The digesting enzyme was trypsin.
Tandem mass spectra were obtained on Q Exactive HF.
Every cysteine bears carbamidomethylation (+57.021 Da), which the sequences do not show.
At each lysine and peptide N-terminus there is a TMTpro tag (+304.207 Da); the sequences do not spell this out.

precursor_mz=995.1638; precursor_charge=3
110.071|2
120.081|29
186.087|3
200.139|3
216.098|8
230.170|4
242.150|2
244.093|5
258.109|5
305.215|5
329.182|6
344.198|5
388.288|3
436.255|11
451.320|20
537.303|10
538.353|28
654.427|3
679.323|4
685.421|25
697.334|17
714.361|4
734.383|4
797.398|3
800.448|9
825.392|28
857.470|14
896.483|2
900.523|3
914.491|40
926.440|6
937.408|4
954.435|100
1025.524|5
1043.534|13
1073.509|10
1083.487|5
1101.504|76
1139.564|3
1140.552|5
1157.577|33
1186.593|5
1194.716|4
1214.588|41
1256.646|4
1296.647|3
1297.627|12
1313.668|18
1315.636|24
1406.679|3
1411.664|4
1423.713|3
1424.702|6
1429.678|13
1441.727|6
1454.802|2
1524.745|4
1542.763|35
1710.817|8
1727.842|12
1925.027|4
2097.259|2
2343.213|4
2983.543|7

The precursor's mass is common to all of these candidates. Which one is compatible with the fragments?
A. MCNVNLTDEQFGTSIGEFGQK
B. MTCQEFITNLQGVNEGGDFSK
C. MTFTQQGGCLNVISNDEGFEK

Option B, MTCQEFITNLQGVNEGGDFSK. b and y ion matches: 2 for A, 22 for B and 5 for C.

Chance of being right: 99%
Ion assignments: {"immonium F": 120.081, "int(QG)": 186.087, "int(TN)": 216.098, "int(LQ)": 242.150, "int(NE)": 244.093, "int(QE)": 258.109, "cleaved tag": 305.215, "int(ITN)": 329.182, "b1": 436.255, "y1": 451.320, "b2": 537.303, "y2": 538.353, "b3-H2O": 679.323, "y3": 685.421, "b3": 697.334, "a4": 797.398, "y4": 800.448, "b4": 825.392, "y5": 857.470, "y6-H2O": 896.483, "y6": 914.491, "a5": 926.440, "b5-NH3": 937.408, "b5": 954.435, "y7-H2O": 1025.524, "y7": 1043.534, "a6": 1073.509, "b6-H2O": 1083.487, "b6": 1101.504, "y8-H2O": 1139.564, "y8-NH3": 1140.552, "y8": 1157.577, "a7": 1186.593, "b7": 1214.588, "y9": 1256.646, "y10-NH3": 1296.647, "b8-H2O": 1297.627, "y10": 1313.668, "b8": 1315.636, "b9-H2O": 1411.664, "y11-H2O": 1423.713, "y11-NH3": 1424.702, "b9": 1429.678, "y11": 1441.727, "b10-H2O": 1524.745, "b10": 1542.763, "b12-NH3": 1710.817, "b12": 1727.842}